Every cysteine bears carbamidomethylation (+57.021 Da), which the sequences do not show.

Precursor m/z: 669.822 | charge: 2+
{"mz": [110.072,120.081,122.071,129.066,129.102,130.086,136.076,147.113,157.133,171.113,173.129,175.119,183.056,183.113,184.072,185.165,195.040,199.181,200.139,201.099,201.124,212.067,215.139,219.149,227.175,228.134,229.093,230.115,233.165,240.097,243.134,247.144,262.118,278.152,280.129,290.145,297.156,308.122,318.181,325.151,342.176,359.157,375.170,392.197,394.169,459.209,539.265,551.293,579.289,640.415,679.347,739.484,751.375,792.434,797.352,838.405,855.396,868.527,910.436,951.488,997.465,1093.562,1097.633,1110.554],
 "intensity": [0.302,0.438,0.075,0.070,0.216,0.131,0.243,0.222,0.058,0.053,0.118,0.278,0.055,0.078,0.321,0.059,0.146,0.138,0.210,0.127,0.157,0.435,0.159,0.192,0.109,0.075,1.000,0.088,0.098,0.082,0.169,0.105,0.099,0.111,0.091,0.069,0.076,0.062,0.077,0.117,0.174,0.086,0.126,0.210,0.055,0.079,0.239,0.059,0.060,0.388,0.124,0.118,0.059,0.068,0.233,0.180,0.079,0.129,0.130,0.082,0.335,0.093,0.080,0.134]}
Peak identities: [(147.113, "y1 +K"), (278.152, "y2 +M"), (392.197, "y3 +N"), (539.265, "y4 +F"), (797.352, "y6 +EE"), (910.436, "y7 +L"), (997.465, "y8 +S"), (1110.554, "y9 +I"), (229.093, "b2 +NN"), (342.176, "b3 +I"), (129.102, "y1-H2O"), (130.086, "y1-NH3"), (375.170, "y3-NH3"), (212.067, "b2-NH3"), (325.151, "b3-NH3"), (201.099, "a2"), (173.129, "internal IS-CO"), (183.113, "internal IS-H2O"), (200.139, "internal NI-CO"), (201.124, "internal IS"), (215.139, "internal LE-CO"), (228.134, "internal NI"), (243.134, "internal LE"), (262.118, "internal FN"), (459.209, "internal SLEE"), (120.081, "imm F")]
Best match: NNISLEEFNMK
Assignment confidence: near certain
Chemical formula: C57H91N15O20S
Calculated mass: 1337.6286 Da
Explained intensity: 55%
Bonds covered: 8 of 10
Observed mass: 1337.629 Da
Order not fixed by the main ion series: none

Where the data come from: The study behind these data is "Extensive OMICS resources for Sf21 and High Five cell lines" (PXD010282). Organisms in this study: Spodoptera frugiperda and Trichoplusia ni. Recorded for this sample: strain: Sf21; material: cells; extract: tryptic peptides, high pH reversed-phase prefractionated; method: MaxQuant Andromeda peak list, HCD FTMS. Enzyme: trypsin. The peak lists were processed by MaxQuant, which moves fragments of known charge to their 1+ m/z.